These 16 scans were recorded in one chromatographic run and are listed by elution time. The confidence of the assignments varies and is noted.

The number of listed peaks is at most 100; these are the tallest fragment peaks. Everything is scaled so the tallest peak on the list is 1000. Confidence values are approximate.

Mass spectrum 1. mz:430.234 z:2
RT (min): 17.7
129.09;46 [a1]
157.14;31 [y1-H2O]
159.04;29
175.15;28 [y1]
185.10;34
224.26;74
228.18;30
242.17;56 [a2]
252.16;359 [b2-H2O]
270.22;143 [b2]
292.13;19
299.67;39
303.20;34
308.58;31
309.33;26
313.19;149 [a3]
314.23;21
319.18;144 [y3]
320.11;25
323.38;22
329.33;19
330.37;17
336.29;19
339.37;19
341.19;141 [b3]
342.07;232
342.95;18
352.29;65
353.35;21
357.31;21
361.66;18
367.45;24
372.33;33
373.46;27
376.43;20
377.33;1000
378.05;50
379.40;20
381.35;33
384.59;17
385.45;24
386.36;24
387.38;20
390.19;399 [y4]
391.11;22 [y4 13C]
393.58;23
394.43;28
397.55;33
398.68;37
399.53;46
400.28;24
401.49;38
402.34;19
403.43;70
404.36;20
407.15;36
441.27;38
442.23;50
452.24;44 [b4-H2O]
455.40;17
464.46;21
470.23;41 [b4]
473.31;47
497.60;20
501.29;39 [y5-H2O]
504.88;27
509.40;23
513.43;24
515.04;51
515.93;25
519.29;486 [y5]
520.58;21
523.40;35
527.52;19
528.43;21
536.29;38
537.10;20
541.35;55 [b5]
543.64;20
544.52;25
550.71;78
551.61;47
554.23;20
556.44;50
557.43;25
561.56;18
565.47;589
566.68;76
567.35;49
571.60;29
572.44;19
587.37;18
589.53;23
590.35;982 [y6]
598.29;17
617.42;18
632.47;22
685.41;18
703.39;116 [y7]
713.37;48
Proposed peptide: K(+27.99)IAEAGSR (70%); (+27.99)-KIAEAGSR (20%)
The site of the modification is ambiguous.

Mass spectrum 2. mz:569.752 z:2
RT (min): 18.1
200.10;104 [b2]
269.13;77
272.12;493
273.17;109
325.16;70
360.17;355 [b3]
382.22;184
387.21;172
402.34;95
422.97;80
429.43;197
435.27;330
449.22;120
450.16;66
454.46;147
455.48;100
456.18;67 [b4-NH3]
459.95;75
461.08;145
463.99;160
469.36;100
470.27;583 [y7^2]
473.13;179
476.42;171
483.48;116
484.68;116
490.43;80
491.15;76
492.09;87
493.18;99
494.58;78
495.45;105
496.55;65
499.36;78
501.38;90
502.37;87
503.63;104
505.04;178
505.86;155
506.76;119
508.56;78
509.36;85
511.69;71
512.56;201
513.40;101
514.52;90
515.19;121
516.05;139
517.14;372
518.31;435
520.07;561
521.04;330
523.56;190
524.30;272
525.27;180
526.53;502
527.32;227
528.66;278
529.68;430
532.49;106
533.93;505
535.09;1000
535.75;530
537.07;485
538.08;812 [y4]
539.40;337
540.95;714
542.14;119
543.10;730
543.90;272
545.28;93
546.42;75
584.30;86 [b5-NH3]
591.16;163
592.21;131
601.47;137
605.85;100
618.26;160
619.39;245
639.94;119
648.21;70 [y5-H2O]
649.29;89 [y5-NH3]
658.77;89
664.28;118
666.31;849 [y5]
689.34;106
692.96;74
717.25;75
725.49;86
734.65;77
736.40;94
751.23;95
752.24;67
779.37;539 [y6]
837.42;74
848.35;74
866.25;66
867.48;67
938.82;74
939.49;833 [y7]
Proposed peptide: AQC(+57.02)IQS(+27.99)M(+15.99)TR (65%); AQC(+57.02)IQSM(+15.99)T(+27.99)R (20%)
The site of the modification is ambiguous.

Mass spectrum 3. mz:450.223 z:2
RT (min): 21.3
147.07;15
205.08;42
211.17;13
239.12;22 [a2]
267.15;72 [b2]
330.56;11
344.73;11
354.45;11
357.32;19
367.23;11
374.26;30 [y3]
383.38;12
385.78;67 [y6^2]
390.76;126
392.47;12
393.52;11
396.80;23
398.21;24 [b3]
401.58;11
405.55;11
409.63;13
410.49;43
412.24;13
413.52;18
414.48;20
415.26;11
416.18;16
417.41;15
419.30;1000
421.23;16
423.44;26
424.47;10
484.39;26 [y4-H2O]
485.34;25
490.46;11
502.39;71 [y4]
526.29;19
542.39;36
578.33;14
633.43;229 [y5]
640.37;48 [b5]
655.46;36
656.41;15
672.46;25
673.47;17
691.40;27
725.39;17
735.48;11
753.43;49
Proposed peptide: (+27.99)-THMQNIK (85%); T(+27.99)HMQNIK (5%)
The site of the modification is ambiguous.

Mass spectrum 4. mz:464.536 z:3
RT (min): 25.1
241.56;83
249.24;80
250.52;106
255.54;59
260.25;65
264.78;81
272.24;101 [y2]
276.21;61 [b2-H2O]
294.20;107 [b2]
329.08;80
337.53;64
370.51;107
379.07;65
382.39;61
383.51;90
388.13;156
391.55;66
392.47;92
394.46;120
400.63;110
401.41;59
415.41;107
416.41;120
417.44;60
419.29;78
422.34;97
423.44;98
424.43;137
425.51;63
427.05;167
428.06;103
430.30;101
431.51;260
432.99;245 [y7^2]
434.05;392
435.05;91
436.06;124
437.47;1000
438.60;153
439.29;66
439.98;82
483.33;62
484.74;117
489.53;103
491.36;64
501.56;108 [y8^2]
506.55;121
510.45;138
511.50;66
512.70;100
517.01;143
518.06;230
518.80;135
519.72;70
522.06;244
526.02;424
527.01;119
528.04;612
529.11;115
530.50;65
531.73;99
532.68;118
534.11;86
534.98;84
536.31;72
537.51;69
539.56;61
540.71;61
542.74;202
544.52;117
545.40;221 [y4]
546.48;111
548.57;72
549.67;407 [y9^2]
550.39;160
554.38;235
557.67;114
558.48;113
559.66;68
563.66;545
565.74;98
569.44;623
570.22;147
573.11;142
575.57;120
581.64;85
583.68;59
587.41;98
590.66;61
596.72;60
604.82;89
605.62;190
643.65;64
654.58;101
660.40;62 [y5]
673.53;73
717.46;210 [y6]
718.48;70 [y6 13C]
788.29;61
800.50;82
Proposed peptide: (+27.99)-HQPHM(+15.99)GDSWPR (85%)

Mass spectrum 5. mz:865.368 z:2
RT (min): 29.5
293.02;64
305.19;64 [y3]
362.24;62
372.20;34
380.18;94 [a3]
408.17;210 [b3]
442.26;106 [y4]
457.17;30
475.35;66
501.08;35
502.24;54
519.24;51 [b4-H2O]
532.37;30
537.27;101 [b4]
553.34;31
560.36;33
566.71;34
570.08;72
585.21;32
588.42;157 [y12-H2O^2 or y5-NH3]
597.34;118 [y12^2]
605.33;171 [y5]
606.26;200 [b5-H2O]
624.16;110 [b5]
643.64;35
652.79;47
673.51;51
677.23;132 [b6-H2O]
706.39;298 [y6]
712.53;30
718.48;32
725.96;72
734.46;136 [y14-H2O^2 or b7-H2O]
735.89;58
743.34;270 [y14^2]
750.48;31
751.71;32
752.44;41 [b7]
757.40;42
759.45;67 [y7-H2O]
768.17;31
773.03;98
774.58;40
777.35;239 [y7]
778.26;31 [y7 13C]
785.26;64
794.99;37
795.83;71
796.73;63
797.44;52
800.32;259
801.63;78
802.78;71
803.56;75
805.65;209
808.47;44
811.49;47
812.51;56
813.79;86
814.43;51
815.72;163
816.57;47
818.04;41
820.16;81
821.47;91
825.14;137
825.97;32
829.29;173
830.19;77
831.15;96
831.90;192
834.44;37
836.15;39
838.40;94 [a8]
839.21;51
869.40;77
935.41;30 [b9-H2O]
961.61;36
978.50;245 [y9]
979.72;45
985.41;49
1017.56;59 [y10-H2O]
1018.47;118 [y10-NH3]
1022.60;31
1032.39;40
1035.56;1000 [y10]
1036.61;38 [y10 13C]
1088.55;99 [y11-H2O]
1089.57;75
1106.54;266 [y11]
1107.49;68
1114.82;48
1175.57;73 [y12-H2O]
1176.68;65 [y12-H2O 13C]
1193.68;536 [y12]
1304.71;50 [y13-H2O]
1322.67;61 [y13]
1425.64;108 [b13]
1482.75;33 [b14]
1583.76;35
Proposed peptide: (+27.99)-TDYESAGNSATYHGTK (75%); T(+27.99)DYESAGNSATYHGTK (10%)
The site of the modification is ambiguous.

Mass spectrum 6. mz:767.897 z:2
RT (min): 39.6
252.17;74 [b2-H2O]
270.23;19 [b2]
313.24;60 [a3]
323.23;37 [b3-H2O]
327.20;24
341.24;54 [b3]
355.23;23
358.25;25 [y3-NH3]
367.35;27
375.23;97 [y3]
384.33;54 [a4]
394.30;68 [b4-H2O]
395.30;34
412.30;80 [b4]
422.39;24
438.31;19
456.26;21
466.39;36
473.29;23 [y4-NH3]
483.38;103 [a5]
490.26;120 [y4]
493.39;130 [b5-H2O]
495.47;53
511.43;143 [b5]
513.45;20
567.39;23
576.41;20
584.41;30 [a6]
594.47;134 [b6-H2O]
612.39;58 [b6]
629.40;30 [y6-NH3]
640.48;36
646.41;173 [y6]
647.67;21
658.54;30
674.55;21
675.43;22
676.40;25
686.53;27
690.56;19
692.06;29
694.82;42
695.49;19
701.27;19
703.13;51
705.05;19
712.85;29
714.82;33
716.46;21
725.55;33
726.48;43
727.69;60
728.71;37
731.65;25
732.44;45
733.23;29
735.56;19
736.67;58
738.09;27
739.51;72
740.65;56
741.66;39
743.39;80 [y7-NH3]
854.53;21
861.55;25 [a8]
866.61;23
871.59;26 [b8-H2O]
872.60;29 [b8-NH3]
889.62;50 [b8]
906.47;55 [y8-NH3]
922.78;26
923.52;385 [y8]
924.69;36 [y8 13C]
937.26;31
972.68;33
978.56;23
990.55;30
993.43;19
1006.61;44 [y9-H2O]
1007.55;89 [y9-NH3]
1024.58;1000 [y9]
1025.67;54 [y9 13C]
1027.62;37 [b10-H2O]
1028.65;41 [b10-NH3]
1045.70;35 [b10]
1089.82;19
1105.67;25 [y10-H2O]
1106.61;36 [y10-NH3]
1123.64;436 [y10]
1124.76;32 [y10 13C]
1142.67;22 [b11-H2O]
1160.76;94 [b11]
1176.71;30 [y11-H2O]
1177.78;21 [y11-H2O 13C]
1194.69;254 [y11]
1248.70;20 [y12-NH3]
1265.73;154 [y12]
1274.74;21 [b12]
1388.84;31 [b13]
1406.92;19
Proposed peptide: (+27.99)-KLAAVTYNGVDNNK (85%)

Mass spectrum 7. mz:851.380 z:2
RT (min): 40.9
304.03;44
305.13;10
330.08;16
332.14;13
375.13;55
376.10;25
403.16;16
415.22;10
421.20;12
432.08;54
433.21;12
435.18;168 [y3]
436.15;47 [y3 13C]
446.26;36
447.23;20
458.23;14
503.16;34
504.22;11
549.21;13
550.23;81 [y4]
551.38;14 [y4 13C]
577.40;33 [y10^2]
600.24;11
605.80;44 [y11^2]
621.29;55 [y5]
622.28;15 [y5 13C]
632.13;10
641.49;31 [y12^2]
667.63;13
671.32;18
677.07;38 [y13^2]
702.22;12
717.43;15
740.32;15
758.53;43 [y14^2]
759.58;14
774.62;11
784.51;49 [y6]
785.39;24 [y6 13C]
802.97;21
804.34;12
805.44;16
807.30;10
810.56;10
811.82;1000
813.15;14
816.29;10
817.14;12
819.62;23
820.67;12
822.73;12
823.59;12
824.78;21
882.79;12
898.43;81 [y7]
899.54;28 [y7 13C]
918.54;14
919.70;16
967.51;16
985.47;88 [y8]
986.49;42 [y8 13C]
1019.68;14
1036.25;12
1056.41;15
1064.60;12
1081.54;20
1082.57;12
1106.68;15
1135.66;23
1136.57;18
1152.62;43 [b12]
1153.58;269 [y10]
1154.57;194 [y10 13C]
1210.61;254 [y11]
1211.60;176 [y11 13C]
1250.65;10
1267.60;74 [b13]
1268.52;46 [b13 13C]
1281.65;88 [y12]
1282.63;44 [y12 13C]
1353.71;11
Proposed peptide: (+27.99)-ASYAAGPASNYADPYR (55%); AS(+27.99)YAAGPASNYADPYR (30%)
The site of the modification is ambiguous.

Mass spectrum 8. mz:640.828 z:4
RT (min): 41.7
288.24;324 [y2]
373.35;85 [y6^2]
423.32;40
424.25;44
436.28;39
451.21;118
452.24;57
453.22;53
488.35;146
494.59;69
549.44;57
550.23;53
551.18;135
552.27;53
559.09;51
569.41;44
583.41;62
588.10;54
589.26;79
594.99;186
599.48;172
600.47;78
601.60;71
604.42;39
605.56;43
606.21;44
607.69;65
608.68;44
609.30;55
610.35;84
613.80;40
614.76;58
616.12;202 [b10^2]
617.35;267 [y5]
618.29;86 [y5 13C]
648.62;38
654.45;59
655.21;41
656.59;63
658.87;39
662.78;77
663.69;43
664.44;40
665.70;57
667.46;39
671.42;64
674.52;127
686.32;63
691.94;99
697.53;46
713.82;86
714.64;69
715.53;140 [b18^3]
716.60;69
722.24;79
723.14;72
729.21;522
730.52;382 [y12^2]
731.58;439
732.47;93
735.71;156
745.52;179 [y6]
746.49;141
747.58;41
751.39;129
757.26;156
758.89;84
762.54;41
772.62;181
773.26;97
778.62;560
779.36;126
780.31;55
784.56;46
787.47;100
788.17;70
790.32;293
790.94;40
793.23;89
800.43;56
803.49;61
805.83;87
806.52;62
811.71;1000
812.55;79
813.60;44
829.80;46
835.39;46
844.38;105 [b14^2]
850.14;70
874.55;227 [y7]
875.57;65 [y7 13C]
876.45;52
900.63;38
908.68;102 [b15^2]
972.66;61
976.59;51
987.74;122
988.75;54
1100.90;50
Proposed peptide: ELDDLIESWEKKLSQ(+0.98)QAEELR (45%); ELDDLIESWEKKLSQQ(+0.98)AEELR (30%); ELDDLIESWEKKLSQQAEELR via the M+1 peak (20%)

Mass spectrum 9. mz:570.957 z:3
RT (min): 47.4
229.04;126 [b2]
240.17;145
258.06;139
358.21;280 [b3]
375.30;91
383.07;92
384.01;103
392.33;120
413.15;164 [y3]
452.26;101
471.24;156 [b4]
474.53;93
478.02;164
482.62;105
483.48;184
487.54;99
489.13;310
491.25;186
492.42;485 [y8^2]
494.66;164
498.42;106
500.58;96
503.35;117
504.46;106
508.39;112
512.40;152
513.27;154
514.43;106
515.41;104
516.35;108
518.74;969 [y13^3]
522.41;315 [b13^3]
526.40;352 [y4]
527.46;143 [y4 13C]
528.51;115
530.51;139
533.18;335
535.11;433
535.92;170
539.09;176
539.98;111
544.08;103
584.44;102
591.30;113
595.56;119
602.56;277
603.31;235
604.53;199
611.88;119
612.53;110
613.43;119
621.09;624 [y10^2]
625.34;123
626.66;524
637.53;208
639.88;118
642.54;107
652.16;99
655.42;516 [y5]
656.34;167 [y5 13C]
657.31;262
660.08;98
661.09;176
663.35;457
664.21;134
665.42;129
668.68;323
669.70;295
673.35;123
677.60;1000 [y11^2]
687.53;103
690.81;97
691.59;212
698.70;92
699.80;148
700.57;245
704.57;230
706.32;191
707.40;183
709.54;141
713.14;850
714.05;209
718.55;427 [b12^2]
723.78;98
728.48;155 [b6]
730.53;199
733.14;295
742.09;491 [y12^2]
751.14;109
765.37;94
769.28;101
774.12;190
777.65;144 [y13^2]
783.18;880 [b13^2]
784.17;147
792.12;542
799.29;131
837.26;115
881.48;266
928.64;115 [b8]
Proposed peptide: (+27.99)-EAELKEAEKELHEK (90%)

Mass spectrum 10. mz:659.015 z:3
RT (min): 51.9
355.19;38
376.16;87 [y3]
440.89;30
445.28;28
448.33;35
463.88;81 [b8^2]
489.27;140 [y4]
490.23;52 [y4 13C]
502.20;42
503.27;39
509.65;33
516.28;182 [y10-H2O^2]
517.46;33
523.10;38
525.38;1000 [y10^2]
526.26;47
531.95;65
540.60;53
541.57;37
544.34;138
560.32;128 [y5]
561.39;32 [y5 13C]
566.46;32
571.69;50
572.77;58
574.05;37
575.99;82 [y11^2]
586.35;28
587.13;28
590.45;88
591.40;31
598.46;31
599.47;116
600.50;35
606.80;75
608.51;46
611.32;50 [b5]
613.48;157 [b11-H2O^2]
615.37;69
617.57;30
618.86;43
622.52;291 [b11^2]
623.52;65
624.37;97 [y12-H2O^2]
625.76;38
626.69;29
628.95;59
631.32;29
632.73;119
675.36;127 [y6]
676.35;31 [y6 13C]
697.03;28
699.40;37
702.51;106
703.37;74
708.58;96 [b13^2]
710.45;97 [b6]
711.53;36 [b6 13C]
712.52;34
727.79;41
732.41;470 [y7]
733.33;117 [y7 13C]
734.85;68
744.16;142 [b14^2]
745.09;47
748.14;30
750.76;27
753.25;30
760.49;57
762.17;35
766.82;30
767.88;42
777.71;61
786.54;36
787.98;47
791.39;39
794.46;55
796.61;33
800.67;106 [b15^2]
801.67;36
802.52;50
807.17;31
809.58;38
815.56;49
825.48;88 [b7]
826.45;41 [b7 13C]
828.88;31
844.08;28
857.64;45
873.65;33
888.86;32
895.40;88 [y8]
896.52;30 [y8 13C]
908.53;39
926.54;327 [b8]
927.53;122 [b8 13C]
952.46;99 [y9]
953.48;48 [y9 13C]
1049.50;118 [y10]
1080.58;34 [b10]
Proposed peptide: (+27.99)-LRLTVVDTPGYGDAINSR (60%); LRLT(+27.99)VVDTPGYGDAINSR (25%)
The site of the modification is ambiguous.

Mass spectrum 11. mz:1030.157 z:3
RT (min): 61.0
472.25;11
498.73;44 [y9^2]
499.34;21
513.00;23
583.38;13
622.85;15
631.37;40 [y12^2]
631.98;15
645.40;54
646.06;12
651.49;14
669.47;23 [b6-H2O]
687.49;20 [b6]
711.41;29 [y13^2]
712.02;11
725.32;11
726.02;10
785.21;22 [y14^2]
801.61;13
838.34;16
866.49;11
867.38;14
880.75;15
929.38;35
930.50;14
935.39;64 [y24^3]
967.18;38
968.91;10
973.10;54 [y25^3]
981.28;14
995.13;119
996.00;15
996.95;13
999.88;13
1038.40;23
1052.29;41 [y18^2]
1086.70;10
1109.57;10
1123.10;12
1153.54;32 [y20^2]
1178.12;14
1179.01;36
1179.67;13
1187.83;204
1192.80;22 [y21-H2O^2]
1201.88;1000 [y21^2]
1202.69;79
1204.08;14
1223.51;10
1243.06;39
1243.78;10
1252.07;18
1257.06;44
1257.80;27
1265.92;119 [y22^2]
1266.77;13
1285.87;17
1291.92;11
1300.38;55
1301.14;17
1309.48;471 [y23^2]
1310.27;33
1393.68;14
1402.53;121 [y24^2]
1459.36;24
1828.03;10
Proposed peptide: ATLWSQPSDS(+27.99)QQYFC(+57.02)PPAPLSPSSRPR (80%); ATLWSQPS(+27.99)DSQQYFC(+57.02)PPAPLSPSSRPR (5%)
The site of the modification is ambiguous.

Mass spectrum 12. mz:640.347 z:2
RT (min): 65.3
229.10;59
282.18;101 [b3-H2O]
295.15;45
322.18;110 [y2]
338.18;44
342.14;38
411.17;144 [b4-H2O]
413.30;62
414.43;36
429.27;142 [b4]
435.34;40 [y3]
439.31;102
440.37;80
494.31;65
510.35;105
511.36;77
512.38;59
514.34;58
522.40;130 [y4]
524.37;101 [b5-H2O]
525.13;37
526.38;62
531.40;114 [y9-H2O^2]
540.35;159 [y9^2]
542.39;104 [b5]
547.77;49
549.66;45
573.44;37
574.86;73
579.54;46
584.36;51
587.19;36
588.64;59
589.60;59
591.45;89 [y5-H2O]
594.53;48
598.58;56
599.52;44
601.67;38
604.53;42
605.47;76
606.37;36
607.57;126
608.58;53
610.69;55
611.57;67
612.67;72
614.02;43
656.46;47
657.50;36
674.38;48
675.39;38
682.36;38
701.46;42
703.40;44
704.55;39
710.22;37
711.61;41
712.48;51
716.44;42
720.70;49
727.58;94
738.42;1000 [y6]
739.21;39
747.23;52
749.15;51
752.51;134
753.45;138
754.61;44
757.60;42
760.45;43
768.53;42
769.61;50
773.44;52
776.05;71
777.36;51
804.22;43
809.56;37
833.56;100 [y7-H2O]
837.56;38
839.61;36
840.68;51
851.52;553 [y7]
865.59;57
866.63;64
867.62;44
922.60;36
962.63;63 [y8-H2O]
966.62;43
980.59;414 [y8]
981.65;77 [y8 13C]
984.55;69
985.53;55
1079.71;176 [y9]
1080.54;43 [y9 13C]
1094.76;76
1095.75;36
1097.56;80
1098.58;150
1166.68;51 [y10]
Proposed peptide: LSVELT(+27.99)SSLFR (55%); LSVELTS(+27.99)SLFR (30%); LSVELTSS(+27.99)LFR (5%)
The site of the modification is ambiguous.

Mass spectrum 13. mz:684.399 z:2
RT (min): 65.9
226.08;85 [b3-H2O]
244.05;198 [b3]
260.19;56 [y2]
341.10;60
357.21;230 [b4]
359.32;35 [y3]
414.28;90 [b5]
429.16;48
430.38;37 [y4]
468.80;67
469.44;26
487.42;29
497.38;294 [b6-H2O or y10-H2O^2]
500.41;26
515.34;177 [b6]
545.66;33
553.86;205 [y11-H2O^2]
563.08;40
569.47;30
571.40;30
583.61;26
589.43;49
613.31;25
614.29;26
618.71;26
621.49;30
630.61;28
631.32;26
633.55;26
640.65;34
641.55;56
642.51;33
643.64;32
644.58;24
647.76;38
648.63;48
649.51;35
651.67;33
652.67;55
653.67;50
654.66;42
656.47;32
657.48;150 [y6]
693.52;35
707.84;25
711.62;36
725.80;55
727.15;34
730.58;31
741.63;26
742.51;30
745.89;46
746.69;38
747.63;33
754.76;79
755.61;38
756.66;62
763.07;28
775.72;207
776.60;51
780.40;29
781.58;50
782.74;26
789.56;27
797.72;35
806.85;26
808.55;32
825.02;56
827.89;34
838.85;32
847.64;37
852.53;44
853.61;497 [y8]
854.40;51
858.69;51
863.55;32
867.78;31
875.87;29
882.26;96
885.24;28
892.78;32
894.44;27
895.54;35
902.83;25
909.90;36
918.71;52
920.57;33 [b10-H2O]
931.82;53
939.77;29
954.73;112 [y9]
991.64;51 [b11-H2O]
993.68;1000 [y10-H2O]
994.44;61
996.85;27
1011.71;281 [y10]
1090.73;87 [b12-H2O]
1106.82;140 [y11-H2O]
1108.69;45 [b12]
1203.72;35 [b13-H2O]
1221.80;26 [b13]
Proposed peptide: (+27.99)-GSALGTPVNLAVLK (85%)

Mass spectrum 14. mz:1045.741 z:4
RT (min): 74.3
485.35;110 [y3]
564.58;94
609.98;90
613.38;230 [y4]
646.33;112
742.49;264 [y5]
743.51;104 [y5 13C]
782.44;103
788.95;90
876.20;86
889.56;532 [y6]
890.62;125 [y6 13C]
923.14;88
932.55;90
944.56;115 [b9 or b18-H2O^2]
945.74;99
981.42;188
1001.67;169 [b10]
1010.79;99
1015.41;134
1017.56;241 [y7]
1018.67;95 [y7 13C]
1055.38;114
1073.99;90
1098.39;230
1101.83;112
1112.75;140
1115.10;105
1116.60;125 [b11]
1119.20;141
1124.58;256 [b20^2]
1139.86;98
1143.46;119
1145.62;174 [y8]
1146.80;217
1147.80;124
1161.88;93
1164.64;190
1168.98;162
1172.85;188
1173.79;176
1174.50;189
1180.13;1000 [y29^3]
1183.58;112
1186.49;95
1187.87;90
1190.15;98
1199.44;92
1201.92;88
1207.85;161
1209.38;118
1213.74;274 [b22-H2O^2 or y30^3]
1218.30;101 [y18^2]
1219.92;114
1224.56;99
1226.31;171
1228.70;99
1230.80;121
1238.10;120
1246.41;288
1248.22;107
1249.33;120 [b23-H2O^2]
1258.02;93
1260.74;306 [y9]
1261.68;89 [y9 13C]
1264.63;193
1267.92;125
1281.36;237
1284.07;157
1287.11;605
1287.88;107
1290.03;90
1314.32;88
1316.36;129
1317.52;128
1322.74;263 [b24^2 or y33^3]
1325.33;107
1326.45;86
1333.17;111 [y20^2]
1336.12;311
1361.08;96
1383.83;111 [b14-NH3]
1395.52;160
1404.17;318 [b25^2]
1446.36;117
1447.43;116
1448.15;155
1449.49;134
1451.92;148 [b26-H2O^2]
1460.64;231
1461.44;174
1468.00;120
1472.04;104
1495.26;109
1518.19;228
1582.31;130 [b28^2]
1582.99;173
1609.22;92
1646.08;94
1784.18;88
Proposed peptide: LTIVDTPGFGDAVNN(+0.98)TEC(+57.02)WRPVAEYIDQQFEQYFR (50%); LTIVDTPGFGDAVN(+0.98)NTEC(+57.02)WRPVAEYIDQQFEQYFR (40%)
The site of the modification is ambiguous.

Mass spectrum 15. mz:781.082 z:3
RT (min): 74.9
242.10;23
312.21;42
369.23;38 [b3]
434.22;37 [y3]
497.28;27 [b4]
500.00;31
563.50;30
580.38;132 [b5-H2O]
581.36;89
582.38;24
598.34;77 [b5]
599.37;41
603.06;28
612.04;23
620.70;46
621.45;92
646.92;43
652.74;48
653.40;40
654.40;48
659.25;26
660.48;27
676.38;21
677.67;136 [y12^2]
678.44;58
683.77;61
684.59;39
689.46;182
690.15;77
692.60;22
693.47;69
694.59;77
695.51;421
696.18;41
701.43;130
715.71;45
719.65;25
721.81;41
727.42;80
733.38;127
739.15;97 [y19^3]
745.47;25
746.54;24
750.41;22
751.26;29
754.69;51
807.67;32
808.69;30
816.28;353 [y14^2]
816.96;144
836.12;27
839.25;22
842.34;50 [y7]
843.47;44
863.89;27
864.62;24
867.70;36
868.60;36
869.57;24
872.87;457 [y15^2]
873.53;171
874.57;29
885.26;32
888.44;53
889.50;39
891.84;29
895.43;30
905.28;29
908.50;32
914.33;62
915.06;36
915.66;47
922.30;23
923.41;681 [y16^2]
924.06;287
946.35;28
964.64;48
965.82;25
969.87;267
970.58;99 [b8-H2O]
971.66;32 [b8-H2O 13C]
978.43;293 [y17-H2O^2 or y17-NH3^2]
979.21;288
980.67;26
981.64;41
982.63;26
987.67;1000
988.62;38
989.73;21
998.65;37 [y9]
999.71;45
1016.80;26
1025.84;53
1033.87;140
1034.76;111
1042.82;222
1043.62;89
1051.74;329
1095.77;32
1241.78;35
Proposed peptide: (+27.99)-VLQQTLNYINQGVSHALTWK (85%)

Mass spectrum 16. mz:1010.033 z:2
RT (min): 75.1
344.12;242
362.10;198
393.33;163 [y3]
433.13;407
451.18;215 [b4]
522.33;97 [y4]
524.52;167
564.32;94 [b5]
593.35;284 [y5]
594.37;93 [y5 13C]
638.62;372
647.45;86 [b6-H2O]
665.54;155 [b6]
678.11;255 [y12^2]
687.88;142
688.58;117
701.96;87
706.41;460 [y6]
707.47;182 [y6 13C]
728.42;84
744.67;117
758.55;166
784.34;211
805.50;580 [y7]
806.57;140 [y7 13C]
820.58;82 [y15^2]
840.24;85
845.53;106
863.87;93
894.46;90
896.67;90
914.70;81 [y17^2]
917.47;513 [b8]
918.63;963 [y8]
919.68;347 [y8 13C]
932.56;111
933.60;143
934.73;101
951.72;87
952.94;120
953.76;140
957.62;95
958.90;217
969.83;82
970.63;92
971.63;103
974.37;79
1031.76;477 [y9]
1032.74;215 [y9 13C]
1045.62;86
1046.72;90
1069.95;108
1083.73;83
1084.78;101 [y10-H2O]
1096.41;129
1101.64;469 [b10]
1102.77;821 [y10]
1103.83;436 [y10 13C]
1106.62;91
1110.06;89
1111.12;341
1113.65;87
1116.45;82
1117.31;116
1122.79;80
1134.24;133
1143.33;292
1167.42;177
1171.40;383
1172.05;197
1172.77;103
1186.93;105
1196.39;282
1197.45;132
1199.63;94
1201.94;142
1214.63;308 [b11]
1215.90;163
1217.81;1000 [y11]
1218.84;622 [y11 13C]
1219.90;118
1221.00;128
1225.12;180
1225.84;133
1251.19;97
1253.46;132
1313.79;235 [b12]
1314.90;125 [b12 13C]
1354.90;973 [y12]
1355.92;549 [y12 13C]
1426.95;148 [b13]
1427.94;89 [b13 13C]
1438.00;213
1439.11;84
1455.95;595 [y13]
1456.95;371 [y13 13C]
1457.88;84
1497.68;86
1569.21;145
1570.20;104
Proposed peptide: (+27.99)-YTSALTHDAILVIAEAFR (85%)

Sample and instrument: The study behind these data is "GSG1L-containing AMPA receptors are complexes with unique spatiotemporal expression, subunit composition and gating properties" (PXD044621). The sample under study is from Rattus norvegicus. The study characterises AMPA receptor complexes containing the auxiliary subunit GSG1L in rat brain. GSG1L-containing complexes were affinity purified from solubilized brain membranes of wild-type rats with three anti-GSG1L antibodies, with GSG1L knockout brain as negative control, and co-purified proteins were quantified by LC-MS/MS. Sample conditions: material: brain membranes; extract: affinity purified protein complexes, in-gel tryptic digest. Peptides were generated by digestion with trypsin. The instrument in this experiment was LTQ Orbitrap Elite. Low-resolution MS/MS; allow 0.5 m/z on fragment masses.